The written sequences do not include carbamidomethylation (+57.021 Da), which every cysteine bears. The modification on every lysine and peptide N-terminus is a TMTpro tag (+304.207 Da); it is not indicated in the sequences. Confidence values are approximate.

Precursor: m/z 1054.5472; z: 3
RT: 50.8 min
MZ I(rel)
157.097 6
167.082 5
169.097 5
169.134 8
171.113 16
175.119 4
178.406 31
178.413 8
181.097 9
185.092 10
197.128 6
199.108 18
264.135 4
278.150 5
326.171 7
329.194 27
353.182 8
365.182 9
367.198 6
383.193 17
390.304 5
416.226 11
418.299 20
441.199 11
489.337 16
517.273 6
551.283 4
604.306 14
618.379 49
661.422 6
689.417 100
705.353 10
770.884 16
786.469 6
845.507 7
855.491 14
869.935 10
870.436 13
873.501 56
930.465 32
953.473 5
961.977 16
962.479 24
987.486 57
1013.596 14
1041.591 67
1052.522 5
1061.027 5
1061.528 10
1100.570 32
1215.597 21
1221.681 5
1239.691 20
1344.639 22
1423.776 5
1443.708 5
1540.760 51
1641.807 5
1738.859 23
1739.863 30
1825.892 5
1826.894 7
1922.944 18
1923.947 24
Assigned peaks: 175.12: y1, 329.19: y3, 416.23: y4, 517.27: y5, 604.31: y6, 705.35: y7, 353.18: y7++, 930.47: y9, 987.49: y10, 1100.57: y11, 1215.60: y12, 1344.64: y13, 1443.71: y14, 1540.76: y15, 770.88: y15++, 1641.81: y16, 1738.86: y17, 869.94: y17++, 1825.89: y18, 1922.94: y19, 961.98: y19++, 1061.03: y21++, 418.30: b1, 489.34: b2, 618.38: b3, 689.42: b4, 786.47: b5, 873.50: b6, 1041.59: b8, 1239.69: b10, 1423.78: b12, 953.47: y19-NH3++, 1052.52: y21-NH3++, 855.49: b6-H2O, 1221.68: b10-H2O, 390.30: a1, 661.42: a4, 845.51: a6, 1013.60: a8, 157.10: int. PS-CO, 167.08: int. PS-H2O, 169.10: int. AP, 169.13: int. PV-CO, 171.11: int. LG, 181.10: int. PT-H2O, 185.09: int. PS, 197.13: int. PV, 199.11: int. PT, 326.17: int. PVE, 367.20: int. PAPT, 383.19: int. PTPS, 441.20: int. PVED, 551.28: int. PSPAPT, 870.44: y17++ M+1, 962.48: y19++ M+1, 1061.53: y21++ M+1, 1739.86: y17 M+1, 1826.89: y18 M+1, 1923.95: y19 M+1
Peptide: LAEAPSPAPTPSPTPVEDLGPQTSTSPGR (99%)
Modifications: only the fixed ones
Formula: C131[13C]7H222N34[15N]2O48
Backbone bonds with an ion: 24 of 28
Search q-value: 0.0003

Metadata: The sample was taken from Homo sapiens. Protein digestion was performed with trypsin. These are HCD spectra acquired on Orbitrap Fusion Lumos.